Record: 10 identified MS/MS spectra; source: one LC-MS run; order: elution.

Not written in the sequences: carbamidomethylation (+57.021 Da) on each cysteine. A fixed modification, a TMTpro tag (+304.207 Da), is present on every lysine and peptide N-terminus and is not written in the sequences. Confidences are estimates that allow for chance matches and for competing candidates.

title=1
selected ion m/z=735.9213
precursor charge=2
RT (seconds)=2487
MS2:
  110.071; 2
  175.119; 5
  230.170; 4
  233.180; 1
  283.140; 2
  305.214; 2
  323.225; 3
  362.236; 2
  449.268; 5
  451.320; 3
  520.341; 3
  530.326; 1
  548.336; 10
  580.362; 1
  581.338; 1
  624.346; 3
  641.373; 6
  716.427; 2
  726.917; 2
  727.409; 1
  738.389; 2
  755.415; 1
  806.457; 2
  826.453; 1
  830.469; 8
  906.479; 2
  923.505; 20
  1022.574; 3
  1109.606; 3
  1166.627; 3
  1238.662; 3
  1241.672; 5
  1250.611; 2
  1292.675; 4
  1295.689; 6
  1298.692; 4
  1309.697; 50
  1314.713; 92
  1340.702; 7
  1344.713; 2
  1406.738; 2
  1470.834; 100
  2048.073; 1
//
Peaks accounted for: {"y(1)": 175.119, "int(PAN)": 283.140, "intact tag": 305.214, "b(1)": 362.236, "b(2)": 449.268, "a(3)": 520.341, "b(3)-H2O": 530.326, "b(3)": 548.336, "y(7)-NH3": 624.346, "y(7)": 641.373, "b(5)": 716.427, "parent-H2O^2": 726.917, "parent-NH3^2": 727.409, "y(8)-NH3": 738.389, "y(8)": 755.415, "y(9)": 826.453, "b(6)": 830.469, "y(10)-NH3": 906.479, "y(10)": 923.505, "y(11)": 1022.574, "y(12)": 1109.606, "parent": 1470.834}
Ranking:
  GSVPANPGAGLAR (99%)

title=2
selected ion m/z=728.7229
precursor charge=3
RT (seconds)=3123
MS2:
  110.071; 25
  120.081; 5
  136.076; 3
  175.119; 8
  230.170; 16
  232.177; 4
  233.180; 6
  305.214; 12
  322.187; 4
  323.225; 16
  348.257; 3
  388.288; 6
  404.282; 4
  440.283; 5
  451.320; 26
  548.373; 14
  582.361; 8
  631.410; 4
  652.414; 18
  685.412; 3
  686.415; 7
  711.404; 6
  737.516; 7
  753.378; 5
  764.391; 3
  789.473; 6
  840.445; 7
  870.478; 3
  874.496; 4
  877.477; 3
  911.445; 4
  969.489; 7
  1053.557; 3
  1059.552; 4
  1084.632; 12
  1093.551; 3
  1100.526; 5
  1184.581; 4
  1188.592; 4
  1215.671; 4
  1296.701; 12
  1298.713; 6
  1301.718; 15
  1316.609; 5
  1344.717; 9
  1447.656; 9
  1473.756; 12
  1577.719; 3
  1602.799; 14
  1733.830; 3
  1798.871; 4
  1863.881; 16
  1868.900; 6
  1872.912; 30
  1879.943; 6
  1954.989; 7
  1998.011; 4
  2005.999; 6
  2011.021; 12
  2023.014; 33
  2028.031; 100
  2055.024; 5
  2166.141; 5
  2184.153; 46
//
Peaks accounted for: {"intact tag": 305.214, "y(1)": 451.320, "y(2)": 582.361, "y(3)": 711.404, "b(1)": 737.516, "y(4)": 840.445, "y(5)": 969.489, "b(4)": 1084.632, "y(6)": 1100.526, "b(5)": 1215.671, "y(8)": 1316.609, "b(6)": 1344.717, "y(9)": 1447.656, "b(7)": 1473.756, "b(8)": 1602.799, "b(9)": 1733.830, "parent": 2184.153}
Ranking:
  KMSEMEEEMK (99%)

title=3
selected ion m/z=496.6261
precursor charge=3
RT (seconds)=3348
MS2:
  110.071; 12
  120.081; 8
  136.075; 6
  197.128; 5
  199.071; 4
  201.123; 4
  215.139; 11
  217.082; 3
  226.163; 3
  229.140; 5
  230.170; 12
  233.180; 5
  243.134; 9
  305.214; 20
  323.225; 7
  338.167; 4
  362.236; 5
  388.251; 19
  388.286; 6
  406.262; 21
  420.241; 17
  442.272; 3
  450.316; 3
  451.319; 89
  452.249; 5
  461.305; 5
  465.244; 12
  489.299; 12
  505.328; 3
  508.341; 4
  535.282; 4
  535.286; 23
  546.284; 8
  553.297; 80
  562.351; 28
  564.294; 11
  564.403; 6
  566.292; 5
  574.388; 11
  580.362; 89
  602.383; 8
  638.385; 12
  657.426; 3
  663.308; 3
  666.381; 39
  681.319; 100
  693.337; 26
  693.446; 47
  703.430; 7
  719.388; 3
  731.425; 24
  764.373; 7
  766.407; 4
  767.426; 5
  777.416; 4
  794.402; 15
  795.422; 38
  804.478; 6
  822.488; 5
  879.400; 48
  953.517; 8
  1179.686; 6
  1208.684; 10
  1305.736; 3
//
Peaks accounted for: {"int(LE-CO)": 215.139, "y(1)^2": 226.163, "int(LE)": 243.134, "intact tag": 305.214, "b(1)": 406.262, "y(1)": 451.319, "b(2)-CH4SO": 489.299, "b(2)-H2O": 535.286, "b(2)": 553.297, "y(2)-H2O": 562.351, "y(2)": 580.362, "b(3)-CH4SO": 602.383, "a(3)": 638.385, "b(3)": 666.381, "y(3)": 693.446, "b(4)-CH4SO": 731.425, "a(4)": 767.426, "b(4)-H2O": 777.416, "b(4)": 795.422, "y(4)-H2O": 804.478, "y(4)": 822.488}
Ranking:
  TM[+15.9949]LELEK (99%)

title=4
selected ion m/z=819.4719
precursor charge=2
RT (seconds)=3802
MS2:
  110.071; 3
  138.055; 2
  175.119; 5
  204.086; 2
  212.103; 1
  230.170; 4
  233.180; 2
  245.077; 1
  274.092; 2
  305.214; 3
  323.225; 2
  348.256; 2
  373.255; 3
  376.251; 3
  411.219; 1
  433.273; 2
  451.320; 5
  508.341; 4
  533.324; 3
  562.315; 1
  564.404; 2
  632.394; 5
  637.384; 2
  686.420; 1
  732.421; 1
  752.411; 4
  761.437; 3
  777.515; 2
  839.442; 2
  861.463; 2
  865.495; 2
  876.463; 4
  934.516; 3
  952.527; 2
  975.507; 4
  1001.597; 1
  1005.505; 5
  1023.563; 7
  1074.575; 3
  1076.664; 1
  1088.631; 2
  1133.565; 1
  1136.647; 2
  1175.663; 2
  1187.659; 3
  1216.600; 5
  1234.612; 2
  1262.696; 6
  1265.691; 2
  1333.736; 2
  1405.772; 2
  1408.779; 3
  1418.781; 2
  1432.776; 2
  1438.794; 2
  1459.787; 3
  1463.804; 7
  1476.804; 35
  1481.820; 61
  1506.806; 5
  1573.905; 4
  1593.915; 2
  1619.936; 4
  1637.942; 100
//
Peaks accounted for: {"y(1)": 175.119, "intact tag": 305.214, "a(1)": 348.256, "y(3)": 373.255, "b(1)": 376.251, "y(6)": 686.420, "b(6)": 839.442, "b(7)-H2O": 934.516, "b(7)": 952.527, "y(9)": 1001.597, "b(8)": 1023.563, "y(10)": 1088.631, "b(9)": 1136.647, "y(11)": 1175.663, "y(12)": 1262.696, "b(10)": 1265.691, "parent": 1637.942}
Ranking:
  ASSSTTLAIEVVR (90%)

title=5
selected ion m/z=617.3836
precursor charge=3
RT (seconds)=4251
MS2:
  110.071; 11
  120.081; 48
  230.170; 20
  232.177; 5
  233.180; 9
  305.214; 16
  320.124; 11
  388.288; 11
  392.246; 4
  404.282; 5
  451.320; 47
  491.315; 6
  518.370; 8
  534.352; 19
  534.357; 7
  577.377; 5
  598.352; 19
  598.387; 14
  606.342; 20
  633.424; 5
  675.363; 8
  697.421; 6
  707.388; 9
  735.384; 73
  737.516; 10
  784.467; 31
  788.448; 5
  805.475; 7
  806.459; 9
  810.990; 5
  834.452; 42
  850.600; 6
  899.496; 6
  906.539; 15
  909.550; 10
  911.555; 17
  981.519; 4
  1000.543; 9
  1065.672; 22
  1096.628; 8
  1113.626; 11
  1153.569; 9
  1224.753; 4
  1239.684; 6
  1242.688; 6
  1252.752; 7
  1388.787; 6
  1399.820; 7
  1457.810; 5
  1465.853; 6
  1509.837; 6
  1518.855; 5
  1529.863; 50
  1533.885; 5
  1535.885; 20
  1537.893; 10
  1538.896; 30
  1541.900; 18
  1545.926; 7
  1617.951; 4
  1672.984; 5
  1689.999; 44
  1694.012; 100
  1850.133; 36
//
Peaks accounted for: {"immonium F": 120.081, "intact tag": 305.214, "y(1)": 451.320, "y(2)": 598.387, "b(1)": 737.516, "y(3)": 784.467, "b(2)": 850.600, "y(4)": 899.496, "y(5)": 1000.543, "y(6)": 1113.626, "a(5)": 1224.753, "b(5)": 1252.752, "b(6)": 1399.820, "parent": 1850.133}
Ranking:
  KLTDWFK (99%)

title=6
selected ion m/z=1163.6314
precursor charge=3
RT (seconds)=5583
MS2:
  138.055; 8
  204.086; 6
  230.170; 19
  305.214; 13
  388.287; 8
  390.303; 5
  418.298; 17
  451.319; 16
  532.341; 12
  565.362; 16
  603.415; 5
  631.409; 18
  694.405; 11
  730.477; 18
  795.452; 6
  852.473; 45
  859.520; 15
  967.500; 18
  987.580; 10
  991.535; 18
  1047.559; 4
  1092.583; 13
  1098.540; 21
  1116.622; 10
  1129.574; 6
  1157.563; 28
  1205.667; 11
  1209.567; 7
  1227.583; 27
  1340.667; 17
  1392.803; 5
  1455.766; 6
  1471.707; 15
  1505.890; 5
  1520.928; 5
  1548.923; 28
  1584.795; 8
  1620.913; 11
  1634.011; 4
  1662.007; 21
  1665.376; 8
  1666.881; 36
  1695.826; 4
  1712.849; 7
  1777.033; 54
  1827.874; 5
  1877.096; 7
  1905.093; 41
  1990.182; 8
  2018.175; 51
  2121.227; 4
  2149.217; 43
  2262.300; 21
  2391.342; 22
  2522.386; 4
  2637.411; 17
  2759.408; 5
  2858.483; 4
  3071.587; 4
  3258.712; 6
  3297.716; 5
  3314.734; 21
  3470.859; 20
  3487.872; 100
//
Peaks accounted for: {"intact tag": 305.214, "a(1)": 390.303, "b(1)": 418.298, "y(1)": 451.319, "b(2)": 532.341, "y(2)": 565.362, "a(3)": 603.415, "b(3)": 631.409, "y(3)": 694.405, "b(4)": 730.477, "y(4)": 795.452, "y(5)": 852.473, "b(5)": 859.520, "y(6)": 967.500, "b(6)": 987.580, "y(7)": 1098.540, "b(7)": 1116.622, "y(8)-H2O": 1209.567, "y(8)": 1227.583, "y(9)": 1340.667, "y(10)": 1471.707, "a(8)": 1520.928, "b(8)": 1548.923, "y(11)": 1584.795, "a(9)": 1634.011, "b(9)": 1662.007, "y(12)-NH3": 1695.826, "y(12)": 1712.849, "b(10)": 1777.033, "y(13)": 1827.874, "a(11)": 1877.096, "b(11)": 1905.093, "a(12)": 1990.182, "b(12)": 2018.175, "a(13)": 2121.227, "b(13)": 2149.217, "b(14)": 2262.300, "b(15)": 2391.342, "b(16)": 2522.386, "b(17)": 2637.411, "y(18)": 2759.408, "y(19)": 2858.483, "y(21)": 3071.587}
Ranking:
  LNVVEQEKIDQLMIEMDGTENK (99%)

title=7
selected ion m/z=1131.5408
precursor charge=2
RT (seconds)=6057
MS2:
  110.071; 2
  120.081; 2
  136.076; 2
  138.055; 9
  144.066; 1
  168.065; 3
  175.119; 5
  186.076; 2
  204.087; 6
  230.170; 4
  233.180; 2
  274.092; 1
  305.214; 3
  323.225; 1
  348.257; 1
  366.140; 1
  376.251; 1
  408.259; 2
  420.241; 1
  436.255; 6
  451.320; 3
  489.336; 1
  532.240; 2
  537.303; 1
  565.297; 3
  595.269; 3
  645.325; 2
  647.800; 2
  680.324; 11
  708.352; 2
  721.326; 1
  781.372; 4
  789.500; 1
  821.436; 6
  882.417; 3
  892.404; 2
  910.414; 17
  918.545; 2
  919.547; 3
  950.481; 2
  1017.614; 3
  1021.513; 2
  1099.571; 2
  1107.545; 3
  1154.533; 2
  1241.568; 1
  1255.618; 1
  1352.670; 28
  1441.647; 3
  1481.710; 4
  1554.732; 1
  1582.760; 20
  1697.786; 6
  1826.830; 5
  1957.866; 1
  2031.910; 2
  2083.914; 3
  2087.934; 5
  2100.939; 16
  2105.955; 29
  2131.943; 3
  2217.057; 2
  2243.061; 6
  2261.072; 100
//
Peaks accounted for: {"immonium F": 120.081, "y(1)": 175.119, "intact tag": 305.214, "a(1)": 408.259, "b(1)": 436.255, "int(PFSAE)": 532.240, "a(2)": 537.303, "b(2)": 565.297, "y(5)": 595.269, "int(PFSAEL)": 645.325, "b(3)": 680.324, "y(6)": 708.352, "b(4)": 781.372, "y(7)": 821.436, "a(5)": 882.417, "b(5)-H2O": 892.404, "b(5)": 910.414, "y(8)": 950.481, "y(9)": 1021.513, "b(7)": 1154.533, "b(8)": 1241.568, "y(11)": 1255.618, "y(12)": 1352.670, "b(10)": 1441.647, "y(13)": 1481.710, "b(11)": 1554.732, "y(14)": 1582.760, "y(15)": 1697.786, "y(16)": 1826.830}
Ranking:
  MEDTEPFSAELLSAMMR (99%)

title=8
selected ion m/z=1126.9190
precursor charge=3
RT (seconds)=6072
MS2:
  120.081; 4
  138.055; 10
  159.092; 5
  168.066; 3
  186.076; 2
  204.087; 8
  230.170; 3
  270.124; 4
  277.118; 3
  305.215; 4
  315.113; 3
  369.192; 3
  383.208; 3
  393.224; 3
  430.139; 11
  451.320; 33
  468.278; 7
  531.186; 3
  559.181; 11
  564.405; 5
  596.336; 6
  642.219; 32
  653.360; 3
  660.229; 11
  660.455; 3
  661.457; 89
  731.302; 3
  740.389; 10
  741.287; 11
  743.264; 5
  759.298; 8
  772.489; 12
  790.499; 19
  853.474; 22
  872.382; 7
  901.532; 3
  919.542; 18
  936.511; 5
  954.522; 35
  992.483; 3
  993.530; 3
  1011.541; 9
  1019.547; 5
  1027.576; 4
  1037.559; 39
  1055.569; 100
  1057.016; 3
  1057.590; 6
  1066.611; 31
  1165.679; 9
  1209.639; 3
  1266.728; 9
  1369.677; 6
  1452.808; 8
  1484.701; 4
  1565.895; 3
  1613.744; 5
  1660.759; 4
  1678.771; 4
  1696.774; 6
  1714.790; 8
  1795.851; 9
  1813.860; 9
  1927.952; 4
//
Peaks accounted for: {"immonium F": 120.081, "immonium W": 159.092, "int(FE)": 277.118, "intact tag": 305.215, "int(PGC)": 315.113, "int(PGCD)": 430.139, "y(1)": 451.320, "b(1)": 468.278, "int(PGCDE)": 559.181, "y(2)": 564.405, "b(2)": 596.336, "b(3)": 653.360, "int(PGCDET)": 660.229, "y(3)": 661.457, "b(4)": 740.389, "y(4)-H2O": 772.489, "y(4)": 790.499, "b(5)": 853.474, "y(5)-H2O": 901.532, "y(5)": 919.542, "b(6)-H2O": 936.511, "b(6)": 954.522, "a(7)": 1027.576, "b(7)-H2O": 1037.559, "b(7)": 1055.569, "y(6)": 1066.611, "y(7)": 1165.679, "b(9)": 1209.639, "y(8)": 1266.728, "b(10)": 1369.677, "y(9)": 1452.808, "b(11)": 1484.701, "y(10)": 1565.895, "b(12)": 1613.744, "b(13)-H2O": 1696.774, "b(13)": 1714.790, "b(14)-H2O": 1795.851, "b(14)": 1813.860}
Ranking:
  YQGSLTTPGCDETVIWTVFEEPIK (99%)

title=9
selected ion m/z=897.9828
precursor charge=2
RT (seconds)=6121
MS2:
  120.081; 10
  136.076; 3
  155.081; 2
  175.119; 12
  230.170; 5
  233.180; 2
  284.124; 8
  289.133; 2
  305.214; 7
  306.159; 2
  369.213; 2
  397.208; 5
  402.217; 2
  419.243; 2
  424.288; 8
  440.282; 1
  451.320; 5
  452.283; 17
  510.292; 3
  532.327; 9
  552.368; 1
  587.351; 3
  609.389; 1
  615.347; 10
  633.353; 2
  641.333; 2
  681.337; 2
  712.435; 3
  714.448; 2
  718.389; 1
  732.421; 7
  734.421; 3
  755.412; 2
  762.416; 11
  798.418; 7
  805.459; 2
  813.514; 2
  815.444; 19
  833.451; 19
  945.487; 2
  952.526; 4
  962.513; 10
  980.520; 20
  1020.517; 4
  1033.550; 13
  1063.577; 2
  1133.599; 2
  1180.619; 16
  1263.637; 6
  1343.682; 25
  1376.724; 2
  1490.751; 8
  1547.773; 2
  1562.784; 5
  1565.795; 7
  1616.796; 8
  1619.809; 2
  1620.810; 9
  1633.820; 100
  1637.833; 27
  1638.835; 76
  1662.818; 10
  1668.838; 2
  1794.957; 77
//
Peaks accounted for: {"immonium F": 120.081, "immonium Y": 136.076, "y(1)": 175.119, "int(PGE)": 284.124, "y(2)-NH3": 289.133, "intact tag": 305.214, "y(2)": 306.159, "int(PGEI)": 397.208, "y(3)-NH3": 402.217, "y(3)": 419.243, "a(1)": 424.288, "b(1)": 452.283, "int(PGEIL)": 510.292, "y(4)": 532.327, "a(2)": 587.351, "b(2)": 615.347, "int(PGEILM)": 641.333, "y(6)": 718.389, "a(3)": 734.421, "b(3)": 762.416, "y(7)-NH3": 798.418, "a(4)": 805.459, "y(7)": 815.444, "b(4)": 833.451, "y(8)-NH3": 945.487, "a(5)": 952.526, "y(8)": 962.513, "b(5)": 980.520, "y(9)": 1033.550, "y(10)": 1180.619, "b(8)": 1263.637, "y(11)": 1343.682, "b(9)": 1376.724, "parent": 1794.957}
Ranking:
  FYFAFPGEILMR (99%)

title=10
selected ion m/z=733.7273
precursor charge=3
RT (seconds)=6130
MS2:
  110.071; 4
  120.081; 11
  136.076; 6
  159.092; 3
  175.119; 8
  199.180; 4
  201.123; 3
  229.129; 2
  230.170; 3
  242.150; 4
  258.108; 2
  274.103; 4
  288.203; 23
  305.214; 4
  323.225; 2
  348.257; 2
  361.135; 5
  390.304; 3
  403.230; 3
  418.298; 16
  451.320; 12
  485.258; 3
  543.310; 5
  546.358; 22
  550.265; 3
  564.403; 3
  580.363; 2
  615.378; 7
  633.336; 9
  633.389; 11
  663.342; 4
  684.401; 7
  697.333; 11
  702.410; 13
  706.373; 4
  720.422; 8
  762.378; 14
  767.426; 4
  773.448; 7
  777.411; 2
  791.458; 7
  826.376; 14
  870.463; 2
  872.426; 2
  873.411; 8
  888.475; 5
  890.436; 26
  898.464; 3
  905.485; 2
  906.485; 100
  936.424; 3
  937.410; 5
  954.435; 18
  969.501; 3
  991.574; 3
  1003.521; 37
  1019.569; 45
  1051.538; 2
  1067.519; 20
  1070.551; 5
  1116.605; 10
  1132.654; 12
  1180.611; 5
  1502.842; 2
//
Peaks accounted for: {"immonium F": 120.081, "y(1)": 175.119, "int(IQ)": 242.150, "int(QE)": 258.108, "int(SAD)": 274.103, "y(2)": 288.203, "intact tag": 305.214, "int(SSAD)": 361.135, "a(1)": 390.304, "y(3)": 403.230, "b(1)": 418.298, "b(2)": 546.358, "y(4)": 550.265, "b(3)-H2O": 615.378, "y(5)-CH4SO": 633.336, "b(3)": 633.389, "y(5)": 697.333, "b(4)-H2O": 702.410, "b(4)": 720.422, "y(6)-CH4SO": 762.378, "b(5)-H2O": 773.448, "b(5)": 791.458, "y(6)": 826.376, "b(6)-H2O": 888.475, "y(7)-CH4SO": 890.436, "b(6)": 906.485, "y(7)-H2O": 936.424, "y(7)-NH3": 937.410, "y(7)": 954.435, "a(7)": 991.574, "y(8)-CH4SO": 1003.521, "b(7)": 1019.569, "y(8)": 1067.519, "y(9)-CH4SO": 1116.605, "b(8)": 1132.654, "y(9)": 1180.611, "b(11)": 1502.842}
Ranking:
  IQSSADLIIQEFM[+15.9949]DLR (99%)

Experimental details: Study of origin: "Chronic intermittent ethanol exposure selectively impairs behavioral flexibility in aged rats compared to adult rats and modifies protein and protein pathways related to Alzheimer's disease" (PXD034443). This sample is of Rattus norvegicus origin. Sample conditions: material: hippocampus; time: young adult (8 weeks old at start); tmt mix: ethanol gavage and water gavage rats; fraction: 24. Digested with trypsin. Acquisition was done on Q Exactive HF.